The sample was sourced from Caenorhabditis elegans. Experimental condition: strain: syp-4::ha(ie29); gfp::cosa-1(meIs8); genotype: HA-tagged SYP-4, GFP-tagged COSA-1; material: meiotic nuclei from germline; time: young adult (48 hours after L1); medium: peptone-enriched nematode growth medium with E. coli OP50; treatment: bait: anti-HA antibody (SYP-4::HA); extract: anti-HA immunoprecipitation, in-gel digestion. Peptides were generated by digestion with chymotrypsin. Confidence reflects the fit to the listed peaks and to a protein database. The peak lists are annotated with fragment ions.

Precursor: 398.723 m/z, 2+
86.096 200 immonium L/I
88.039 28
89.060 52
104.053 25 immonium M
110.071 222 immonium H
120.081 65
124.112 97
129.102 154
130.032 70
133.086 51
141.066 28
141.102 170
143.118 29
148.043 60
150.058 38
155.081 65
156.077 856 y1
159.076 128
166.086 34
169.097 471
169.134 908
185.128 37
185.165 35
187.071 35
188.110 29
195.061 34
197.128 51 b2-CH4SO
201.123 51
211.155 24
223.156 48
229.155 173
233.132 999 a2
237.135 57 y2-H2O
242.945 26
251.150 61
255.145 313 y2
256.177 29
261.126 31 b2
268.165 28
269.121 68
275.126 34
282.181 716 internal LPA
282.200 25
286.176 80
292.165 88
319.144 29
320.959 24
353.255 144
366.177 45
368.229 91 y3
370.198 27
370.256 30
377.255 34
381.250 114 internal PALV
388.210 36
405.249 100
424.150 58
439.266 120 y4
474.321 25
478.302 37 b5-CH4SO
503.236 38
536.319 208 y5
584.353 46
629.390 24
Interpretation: M[Oxidation]LPALVH
Estimated confidence: 99%
PTMs: oxidation on M1 | Molecular formula: C36H61N9O9S | Intensity explained: 50% | Bond coverage: 5 of 6 | Taxon: Caenorhabditis elegans | Measured neutral mass: 795.431 Da